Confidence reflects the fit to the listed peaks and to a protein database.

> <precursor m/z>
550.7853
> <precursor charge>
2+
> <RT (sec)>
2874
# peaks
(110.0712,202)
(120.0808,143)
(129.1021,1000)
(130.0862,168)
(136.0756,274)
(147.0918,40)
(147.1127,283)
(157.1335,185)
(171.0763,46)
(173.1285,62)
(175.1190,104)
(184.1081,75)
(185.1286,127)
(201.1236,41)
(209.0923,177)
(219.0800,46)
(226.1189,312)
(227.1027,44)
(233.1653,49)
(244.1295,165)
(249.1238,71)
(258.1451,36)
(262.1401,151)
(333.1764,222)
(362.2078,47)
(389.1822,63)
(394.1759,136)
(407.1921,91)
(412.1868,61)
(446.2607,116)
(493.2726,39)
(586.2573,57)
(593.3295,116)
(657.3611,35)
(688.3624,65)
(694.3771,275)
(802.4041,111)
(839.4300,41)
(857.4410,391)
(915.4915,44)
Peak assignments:
147.1127 y_1
262.1401 y_2
333.1764 y_3
446.2607 y_4
593.3295 y_5
694.3771 y_6
857.4410 y_7
493.2726 y_8 2+
244.1295 b_2
407.1921 b_3
839.4300 b_7
129.1021 y_1-H2O
130.0862 y_1-NH3
226.1189 b_2-H2O
227.1027 b_2-NH3
389.1822 b_3-H2O
157.1335 int. IA-CO
185.1286 int. IA
249.1238 int. TF
362.2078 int. TFI
394.1759 int. YTF-H2O
412.1868 int. YTF
120.0808 F immonium
136.0756 Y immonium
Peptide: DKYTFIADK [0.99]
Mods: none | Molecular formula: C51H77N11O16 | Monoisotopic mass: 1099.5550 Da | Measured neutral mass: 1099.556 Da | Stretches of unproven order: none

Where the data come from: Digestion: trypsin. Spectra were acquired by HCD fragmentation; the instrument was Orbitrap Exploris 480.